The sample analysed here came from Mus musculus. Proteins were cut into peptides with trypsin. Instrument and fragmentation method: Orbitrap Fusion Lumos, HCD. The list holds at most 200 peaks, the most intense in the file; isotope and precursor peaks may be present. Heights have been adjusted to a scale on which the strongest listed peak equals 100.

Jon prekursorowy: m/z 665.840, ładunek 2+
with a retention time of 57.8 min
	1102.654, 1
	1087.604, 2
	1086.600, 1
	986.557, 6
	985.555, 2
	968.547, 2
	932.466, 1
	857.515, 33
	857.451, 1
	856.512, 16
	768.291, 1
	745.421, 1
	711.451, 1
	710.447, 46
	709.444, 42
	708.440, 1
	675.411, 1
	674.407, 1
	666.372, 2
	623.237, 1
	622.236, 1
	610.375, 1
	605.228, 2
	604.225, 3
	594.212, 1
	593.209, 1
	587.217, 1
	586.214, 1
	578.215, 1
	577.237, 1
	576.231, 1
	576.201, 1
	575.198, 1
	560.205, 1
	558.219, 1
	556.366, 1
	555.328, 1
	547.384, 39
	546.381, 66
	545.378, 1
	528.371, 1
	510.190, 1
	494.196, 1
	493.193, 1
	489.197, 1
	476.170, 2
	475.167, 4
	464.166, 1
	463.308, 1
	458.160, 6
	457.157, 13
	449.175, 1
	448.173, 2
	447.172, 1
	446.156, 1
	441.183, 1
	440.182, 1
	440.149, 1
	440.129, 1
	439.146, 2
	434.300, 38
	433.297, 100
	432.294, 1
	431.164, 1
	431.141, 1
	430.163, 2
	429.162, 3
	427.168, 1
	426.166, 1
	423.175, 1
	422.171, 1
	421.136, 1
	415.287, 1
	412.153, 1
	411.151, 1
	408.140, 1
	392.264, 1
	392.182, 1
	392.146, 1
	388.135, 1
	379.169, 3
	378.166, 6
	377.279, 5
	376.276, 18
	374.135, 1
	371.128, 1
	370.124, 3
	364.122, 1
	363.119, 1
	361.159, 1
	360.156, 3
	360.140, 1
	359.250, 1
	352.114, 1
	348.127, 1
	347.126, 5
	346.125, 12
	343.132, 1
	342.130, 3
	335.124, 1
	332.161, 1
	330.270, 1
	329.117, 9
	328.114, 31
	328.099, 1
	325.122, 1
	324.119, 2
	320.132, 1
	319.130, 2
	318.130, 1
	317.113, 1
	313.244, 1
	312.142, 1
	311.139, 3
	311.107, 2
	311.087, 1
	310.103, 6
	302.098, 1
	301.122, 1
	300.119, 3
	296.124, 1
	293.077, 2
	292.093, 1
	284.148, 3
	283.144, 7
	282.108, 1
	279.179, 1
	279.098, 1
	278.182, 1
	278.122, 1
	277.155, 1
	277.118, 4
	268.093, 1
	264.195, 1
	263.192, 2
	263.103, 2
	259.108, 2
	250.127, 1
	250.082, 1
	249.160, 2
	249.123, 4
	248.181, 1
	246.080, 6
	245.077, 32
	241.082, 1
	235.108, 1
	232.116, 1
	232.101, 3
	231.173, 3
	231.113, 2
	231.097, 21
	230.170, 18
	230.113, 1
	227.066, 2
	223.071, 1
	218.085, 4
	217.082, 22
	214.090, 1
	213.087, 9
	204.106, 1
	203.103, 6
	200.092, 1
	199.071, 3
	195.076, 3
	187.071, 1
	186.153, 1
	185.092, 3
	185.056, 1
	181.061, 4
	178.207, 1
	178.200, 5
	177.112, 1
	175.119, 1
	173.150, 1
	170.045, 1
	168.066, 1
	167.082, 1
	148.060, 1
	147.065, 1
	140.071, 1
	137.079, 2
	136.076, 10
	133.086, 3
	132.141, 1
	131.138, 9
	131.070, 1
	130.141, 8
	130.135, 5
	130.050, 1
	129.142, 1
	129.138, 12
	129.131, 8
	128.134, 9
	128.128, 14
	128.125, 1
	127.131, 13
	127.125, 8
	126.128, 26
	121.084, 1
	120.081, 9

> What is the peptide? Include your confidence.
DETEFYLGK(tmt)
Match probability: 0.99

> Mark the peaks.
376.276 → y_1
433.297 → y_2
546.381 → y_3
709.444 → y_4
856.512 → y_5
985.555 → y_6
1086.600 → y_7
245.077 → b_2
346.125 → b_3
475.167 → b_4
622.236 → b_5
359.250 → y_1-NH3
415.287 → y_2-H2O
528.371 → y_3-H2O
227.066 → b_2-H2O
328.114 → b_3-H2O
457.157 → b_4-H2O
604.225 → b_5-H2O
217.082 → a_2
318.130 → a_3
447.172 → a_4
203.103 → int ET-CO
213.087 → int ET-H2O
231.097 → int ET
249.123 → int EF-CO
249.160 → int YL-CO
259.108 → int EF-H2O
277.118 → int EF
277.155 → int YL
283.144 → int FY-CO
311.139 → int FY
342.130 → int ETE-H2O
360.140 → int ETE
360.156 → int TEF-H2O
378.166 → int TEF
422.171 → int EFY-H2O
440.182 → int EFY
120.081 → Imm-F
136.076 → Imm-Y
230.170 → intact tag
126.128 → reporter ion
127.125 → reporter ion
127.131 → reporter ion
128.125 → reporter ion
128.128 → reporter ion
128.134 → reporter ion
129.131 → reporter ion
129.138 → reporter ion
129.142 → reporter ion
130.135 → reporter ion
130.141 → reporter ion
131.138 → reporter ion
121.084 → Imm-F iso1
132.141 → reporter ion iso1
137.079 → Imm-Y iso1
204.106 → int ET-CO iso1
214.090 → int ET-H2O iso1
218.085 → a_2 iso1
231.173 → intact tag iso1
232.101 → int ET iso1
246.080 → b_2 iso1
250.127 → int EF-CO iso1
278.122 → int EF iso1
284.148 → int FY-CO iso1
312.142 → int FY iso1
329.117 → b_3-H2O iso1
343.132 → int ETE-H2O iso1
347.126 → b_3 iso1
348.127 → b_3 iso2
361.159 → int TEF-H2O iso1
377.279 → y_1 iso1
379.169 → int TEF iso1
434.300 → y_2 iso1
458.160 → b_4-H2O iso1
476.170 → b_4 iso1
547.384 → y_3 iso1

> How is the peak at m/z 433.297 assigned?
m/z 433.297: y_2, the last 2 residues (GK), charge 1+.

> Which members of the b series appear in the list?
b2, b3, b4 and b5.

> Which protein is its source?
Large ribosomal subunit protein eL33 (Rpl35a, O55142), residues 37 to 45.